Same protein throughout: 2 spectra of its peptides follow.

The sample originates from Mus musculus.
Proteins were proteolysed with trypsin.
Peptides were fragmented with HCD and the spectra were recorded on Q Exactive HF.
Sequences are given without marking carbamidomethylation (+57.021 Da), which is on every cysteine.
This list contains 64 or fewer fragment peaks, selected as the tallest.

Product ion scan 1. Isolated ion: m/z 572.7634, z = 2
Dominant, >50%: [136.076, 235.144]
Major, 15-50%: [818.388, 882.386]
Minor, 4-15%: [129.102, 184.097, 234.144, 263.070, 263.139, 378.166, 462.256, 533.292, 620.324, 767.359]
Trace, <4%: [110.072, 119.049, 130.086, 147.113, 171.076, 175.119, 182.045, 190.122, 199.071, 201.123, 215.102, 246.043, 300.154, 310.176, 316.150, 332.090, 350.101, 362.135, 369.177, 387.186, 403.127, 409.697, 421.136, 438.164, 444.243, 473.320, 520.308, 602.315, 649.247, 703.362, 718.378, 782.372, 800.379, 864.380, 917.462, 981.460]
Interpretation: YVDM[+15.9949]SAK[+100.0160]SK
Conf.: secure, 99%
Annotation:
- 129.102: y1-18
- 130.086: y1-17
- 136.076: immonium Y
- 147.113: y1
- 215.102: VD internal
- 234.144: y2
- 235.144: a2
- 263.070: DM[+15.9949] internal
- 263.139: b2
- 300.154: AK[+100.0160] internal
- 316.150: K[+100.0160]S internal
- 332.090: DM[+15.9949]S-18 internal
- 350.101: DM[+15.9949]S internal
- 362.135: VDM[+15.9949] internal
- 369.177: SAK[+100.0160]-18 internal
- 378.166: b3
- 387.186: SAK[+100.0160] internal
- 421.136: DM[+15.9949]SA internal
- 444.243: y3-18
- 462.256: y3
- 533.292: y4
- 602.315: y5-18
- 620.324: y5
- 703.362: y6-64
- 767.359: y6
- 818.388: y7-64
- 864.380: y7-18
- 882.386: y7
- 917.462: y8-64
- 981.460: y8

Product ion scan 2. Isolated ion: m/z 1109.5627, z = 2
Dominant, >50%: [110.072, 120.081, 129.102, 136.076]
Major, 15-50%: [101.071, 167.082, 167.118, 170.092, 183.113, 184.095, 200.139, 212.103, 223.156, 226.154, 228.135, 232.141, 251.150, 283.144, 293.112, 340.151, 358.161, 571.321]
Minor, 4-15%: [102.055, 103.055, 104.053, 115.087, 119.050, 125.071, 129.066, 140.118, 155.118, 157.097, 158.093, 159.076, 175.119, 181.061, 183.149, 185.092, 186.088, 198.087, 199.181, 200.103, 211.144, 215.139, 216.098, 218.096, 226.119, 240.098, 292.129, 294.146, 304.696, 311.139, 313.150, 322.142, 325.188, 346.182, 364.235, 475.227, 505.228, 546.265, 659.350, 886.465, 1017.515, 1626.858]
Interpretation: EK[+100.0160]FSPLTANLMNLLAENGR
Conf.: secure, 99%
Annotation:
- 102.055: a1
- 104.053: immonium M
- 120.081: immonium F
- 158.093: y1-17
- 175.119: y1
- 232.141: y2
- 340.151: b2-18
- 346.182: y3
- 358.161: b2
- 475.227: y4
- 505.228: b3
- 546.265: y5
- 659.350: y6
- 886.465: y8
- 1017.515: y9
- 1626.858: y15

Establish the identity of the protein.
ATP synthase peripheral stalk subunit OSCP, mitochondrial (Atp5po, Q9DB20).

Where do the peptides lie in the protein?
EKFSPLTANLMNLLAENGR (99-117), YVDMSAKSK (193-201).

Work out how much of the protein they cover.
28 of 213 residues (13%).